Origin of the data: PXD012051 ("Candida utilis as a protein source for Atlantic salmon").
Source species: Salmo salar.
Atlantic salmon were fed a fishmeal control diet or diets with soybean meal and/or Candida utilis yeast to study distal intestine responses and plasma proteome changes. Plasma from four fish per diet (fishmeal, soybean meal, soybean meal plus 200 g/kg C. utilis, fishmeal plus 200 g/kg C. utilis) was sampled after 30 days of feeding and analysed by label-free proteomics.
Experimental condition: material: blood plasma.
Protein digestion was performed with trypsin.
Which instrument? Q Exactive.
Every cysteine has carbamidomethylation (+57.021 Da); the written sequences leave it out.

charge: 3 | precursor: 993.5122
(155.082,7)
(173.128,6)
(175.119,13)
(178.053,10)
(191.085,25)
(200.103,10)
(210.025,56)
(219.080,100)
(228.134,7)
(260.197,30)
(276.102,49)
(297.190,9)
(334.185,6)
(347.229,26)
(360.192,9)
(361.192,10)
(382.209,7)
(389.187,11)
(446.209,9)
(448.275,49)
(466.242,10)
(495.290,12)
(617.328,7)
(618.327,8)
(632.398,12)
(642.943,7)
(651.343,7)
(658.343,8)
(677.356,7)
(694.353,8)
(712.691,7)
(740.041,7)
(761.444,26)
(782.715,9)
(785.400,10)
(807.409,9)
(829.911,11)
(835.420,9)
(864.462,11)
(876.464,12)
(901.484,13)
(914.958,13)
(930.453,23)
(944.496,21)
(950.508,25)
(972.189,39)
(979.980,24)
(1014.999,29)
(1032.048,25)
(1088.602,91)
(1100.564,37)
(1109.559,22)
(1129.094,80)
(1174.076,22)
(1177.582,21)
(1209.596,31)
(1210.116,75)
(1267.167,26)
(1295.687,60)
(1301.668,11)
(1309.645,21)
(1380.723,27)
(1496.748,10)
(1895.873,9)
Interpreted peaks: -
Potential peptides: unassigned